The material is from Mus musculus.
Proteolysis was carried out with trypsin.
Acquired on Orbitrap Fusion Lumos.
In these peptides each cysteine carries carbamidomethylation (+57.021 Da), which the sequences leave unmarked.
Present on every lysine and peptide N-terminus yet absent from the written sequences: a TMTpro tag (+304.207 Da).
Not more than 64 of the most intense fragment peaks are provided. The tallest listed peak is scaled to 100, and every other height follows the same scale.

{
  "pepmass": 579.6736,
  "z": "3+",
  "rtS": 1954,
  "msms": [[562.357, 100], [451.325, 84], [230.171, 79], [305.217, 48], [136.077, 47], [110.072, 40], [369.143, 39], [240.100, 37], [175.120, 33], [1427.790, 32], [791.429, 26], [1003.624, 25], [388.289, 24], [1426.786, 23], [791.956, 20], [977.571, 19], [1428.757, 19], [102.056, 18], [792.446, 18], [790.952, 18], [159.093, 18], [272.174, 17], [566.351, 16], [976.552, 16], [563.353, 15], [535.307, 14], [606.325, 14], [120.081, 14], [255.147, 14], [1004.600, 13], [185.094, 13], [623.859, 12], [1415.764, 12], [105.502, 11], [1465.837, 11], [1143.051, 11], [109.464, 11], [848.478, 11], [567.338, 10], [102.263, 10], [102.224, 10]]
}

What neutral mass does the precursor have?
Taking the proton mass 1.00728 off the m/z and then multiplying by 3 gives 1735.999 Da.

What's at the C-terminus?
That is arginine (R).

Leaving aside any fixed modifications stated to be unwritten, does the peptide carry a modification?
No.

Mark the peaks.
175.120 -> y1 +R | 272.174 -> y2 +P | 1003.624 -> y6 | 566.351 -> y7++ +Q | 623.859 -> y8++ +D | 606.325 -> b2 +WD | 1465.837 -> b7 | 255.147 -> y2-NH3 | 102.056 -> immonium E | 159.093 -> immonium W | 305.217 -> cleaved tag

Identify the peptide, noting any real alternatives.
WDQGLEKPR, probability 0.99

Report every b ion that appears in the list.
b2 and b7.

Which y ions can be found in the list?
y1, y2, y6, y7 and y8.

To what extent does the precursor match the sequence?
The error is +7.1 ppm, given a calculated m/z of 579.6695.

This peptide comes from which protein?
Protein flightless-1 homolog (Flii, Q9JJ28), residues 476 to 484.